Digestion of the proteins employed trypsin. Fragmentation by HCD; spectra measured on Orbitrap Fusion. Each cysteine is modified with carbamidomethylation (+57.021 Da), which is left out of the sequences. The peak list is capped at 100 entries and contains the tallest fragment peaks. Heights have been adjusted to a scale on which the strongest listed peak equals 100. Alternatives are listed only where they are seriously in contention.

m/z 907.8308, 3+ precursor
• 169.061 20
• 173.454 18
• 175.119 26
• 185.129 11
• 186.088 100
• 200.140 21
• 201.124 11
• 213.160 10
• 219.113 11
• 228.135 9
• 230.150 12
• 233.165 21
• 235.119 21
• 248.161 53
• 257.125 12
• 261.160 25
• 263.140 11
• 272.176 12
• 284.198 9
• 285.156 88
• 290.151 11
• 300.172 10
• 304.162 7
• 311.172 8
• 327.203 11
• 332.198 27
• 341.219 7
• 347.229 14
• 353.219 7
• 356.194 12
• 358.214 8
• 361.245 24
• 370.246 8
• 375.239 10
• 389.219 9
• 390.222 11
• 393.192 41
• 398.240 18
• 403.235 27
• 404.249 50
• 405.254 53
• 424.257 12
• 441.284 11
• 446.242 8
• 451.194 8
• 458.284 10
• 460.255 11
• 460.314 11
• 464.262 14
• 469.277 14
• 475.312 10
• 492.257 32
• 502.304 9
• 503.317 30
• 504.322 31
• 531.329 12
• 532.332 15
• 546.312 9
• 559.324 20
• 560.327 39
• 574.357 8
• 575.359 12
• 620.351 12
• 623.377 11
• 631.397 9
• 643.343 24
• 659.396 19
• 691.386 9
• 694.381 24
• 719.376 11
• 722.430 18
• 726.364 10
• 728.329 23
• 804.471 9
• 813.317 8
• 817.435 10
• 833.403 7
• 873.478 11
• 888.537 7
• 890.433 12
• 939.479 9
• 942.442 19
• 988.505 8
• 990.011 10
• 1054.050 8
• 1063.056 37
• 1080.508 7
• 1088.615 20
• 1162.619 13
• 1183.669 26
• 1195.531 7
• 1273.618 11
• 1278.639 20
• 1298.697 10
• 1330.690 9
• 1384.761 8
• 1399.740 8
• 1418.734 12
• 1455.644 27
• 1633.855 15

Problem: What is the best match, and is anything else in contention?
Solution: GQVLAKPGSIHPHTN(deam)FKGEVYVLTK 0.98

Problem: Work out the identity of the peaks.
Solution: b2-NH3+ (169.061), b2+ (186.088), y2-H2O+ (230.150), y2+ (248.161), VLA internal (284.198), b3+ (285.156), QVL internal (341.219), y3+ (361.245), a4+ (370.246), b4+ (398.240), a5+ (441.284), y8-NH3++ (446.242), PHTN(deam) internal (451.194), y4+ (460.314), b5+ (469.277), PGSIH internal (492.257), y5+ (623.377), y14++ (817.435), y19-H2O++ (1054.050), y19++ (1063.056), b11+ (1088.615), y21++ (1162.619), y10+ (1183.669), y11+ (1298.697), y12+ (1399.740), y14+ (1633.855)

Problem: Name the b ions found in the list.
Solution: b2, b3, b4, b5 and b11.

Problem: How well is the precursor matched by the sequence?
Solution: The theoretical value, m/z 907.8289, yields a relative error of +2.1 ppm.

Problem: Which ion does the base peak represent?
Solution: The signal at m/z 186.088 corresponds to b2+, namely the first 2 residues (GQ), charge 1+.

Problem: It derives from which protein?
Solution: Elongation factor Tu (tuf, Q8R603), residues 290 to 314.